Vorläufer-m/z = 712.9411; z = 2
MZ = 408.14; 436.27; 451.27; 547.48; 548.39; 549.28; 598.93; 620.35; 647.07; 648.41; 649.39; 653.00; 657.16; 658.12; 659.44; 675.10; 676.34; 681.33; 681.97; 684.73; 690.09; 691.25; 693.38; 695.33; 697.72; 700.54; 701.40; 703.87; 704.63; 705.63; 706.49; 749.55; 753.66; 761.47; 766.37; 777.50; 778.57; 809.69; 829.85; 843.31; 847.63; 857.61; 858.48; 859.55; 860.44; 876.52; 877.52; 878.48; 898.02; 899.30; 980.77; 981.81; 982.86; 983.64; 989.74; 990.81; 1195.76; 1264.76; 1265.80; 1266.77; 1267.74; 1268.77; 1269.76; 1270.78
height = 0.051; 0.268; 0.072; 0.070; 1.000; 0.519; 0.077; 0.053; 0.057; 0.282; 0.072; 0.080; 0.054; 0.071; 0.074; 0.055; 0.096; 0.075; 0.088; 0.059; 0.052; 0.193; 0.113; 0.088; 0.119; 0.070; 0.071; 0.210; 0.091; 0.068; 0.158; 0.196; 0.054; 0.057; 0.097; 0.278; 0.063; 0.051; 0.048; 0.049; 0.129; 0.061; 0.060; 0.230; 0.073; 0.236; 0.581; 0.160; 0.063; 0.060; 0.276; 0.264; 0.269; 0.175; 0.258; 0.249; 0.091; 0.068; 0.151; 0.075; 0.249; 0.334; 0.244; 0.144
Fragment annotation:
  451.27 y1
  548.39 y2
  676.34 y3
  777.50 y4
  876.52 y5
  989.74 y6
  436.27 b1
  648.41 b3
  749.55 b4
  877.52 b5
  659.44 y3-NH3
  620.35 a3
  859.55 b5-H2O or y5-NH3
  703.87 precursor-H2O 2+
  649.39 b3 isotope
  778.57 y4 isotope
  878.48 b5 isotope
What it could be:
#1 [TMTpro]-MIVTQPK[TMTpro]: very high, 99%
Monoisotopic mass: 1423.8718 Da
Precursor error: -2.9 ppm
Share of listed intensity explained: 42%
Backbone bonds with an ion: 6 of 6
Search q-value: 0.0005
Order taken from the database: none

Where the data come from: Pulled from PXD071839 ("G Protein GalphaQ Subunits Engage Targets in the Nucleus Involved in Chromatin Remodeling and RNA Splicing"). In terms of species, the sample is from Homo sapiens. Sample details: strain: HEK293A; material: cells; extract: streptavidin pulldown of biotinylated proteins; multiplexed conditions: Galphaq(Q209L)-TurboID, Galphaq(wild type)-TurboID, TurboID-CaaX control. The digestion used trypsin. MS/MS on Orbitrap Fusion, fragmentation by CID. Expect fragment mass errors of up to 0.5 m/z.